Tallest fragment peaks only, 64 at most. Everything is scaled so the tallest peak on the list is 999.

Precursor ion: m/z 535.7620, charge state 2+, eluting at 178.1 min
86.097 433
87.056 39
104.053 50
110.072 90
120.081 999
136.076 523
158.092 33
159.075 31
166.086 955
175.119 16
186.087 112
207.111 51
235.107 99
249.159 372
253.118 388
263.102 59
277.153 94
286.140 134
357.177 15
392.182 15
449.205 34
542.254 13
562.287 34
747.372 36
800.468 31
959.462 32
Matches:
* YLDGLANASF (0.99)
Molecular formula: C49H71N11O16
Calculated monoisotopic mass: 1069.5080 Da
Matched intensity: 93%
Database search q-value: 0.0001
Protein's organism: Pseudomonas putida
Observed mass: 1069.509 Da
Interpreted peaks: imm. F at 120.081; y1 at 166.086; imm. Y at 136.076; imm. L/I at 86.097; y2 at 253.118; a2 at 249.159; int(LDG) at 286.140; int(AN) at 186.087; y2-18 at 235.107; b2 at 277.153; imm. N at 87.056; b7 at 747.372; b4 at 449.205; b5 at 562.287; int(AN-28) at 158.092; int(AS) at 159.075; int(DGLA) at 357.177; b3 at 392.182

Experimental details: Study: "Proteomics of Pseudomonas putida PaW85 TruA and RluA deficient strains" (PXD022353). This sample is of Pseudomonas putida KT2440 origin. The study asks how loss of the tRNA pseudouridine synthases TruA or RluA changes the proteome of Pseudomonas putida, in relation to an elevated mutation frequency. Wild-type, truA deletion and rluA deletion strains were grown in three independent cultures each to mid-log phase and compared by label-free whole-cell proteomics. Sample details: strain: PaW85 (KT2440 isogenic); material: whole cells; genotype: wild type; medium: M9 glucose + casamino acids; time: mid-log phase. Protease for the digest: trypsin. The spectra were recorded on LTQ Orbitrap XL.